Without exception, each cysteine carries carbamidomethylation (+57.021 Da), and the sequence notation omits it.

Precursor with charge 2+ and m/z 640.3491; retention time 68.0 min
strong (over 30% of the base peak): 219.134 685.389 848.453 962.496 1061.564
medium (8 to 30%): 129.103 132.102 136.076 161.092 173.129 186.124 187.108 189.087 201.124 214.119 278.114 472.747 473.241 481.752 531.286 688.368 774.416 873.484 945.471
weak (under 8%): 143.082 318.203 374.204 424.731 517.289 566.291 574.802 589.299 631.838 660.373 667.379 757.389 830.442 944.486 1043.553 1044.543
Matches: {"STGKPTLYNVSL": "99%"}
PTMs: none
Explained intensity: 89%
Source protein: Immunoglobulin mu heavy chain (P0DOX6)
Location: 555-566
Taxon: Homo sapiens
Termini: one end was not made by the enzyme
Residues the ladder does not order: S1-T2, G3-K4, P5-L7
Identified fragments: 132.102 -> y1, 219.134 -> y2, 318.203 -> y3, 189.087 -> b2, 374.204 -> b4, 685.389 -> b7, 848.453 -> b8, 424.731 -> b8++, 962.496 -> b9, 481.752 -> b9++, 1061.564 -> b10, 531.286 -> b10++, 574.802 -> b11++, 201.124 -> y2-H2O, 667.379 -> b7-H2O, 830.442 -> b8-H2O, 944.486 -> b9-H2O, 945.471 -> b9-NH3, 472.747 -> b9-H2O++, 473.241 -> b9-NH3++, 1043.553 -> b10-H2O, 1044.543 -> b10-NH3, 566.291 -> b11-NH3++, 161.092 -> a2, 631.838 -> precursor-NH3++, 186.124 -> int. GK, 187.108 -> int. VS, 214.119 -> int. NV, 278.114 -> int. YN, 589.299 -> int. PTLYN, 688.368 -> int. PTLYNV, 136.076 -> imm. Y

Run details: The sample is from Homo sapiens. Sample conditions: method: Orbitrap Fusion Lumos, trypsin digest, EThcD. The protease here was trypsin. Fragmentation was done with HCD.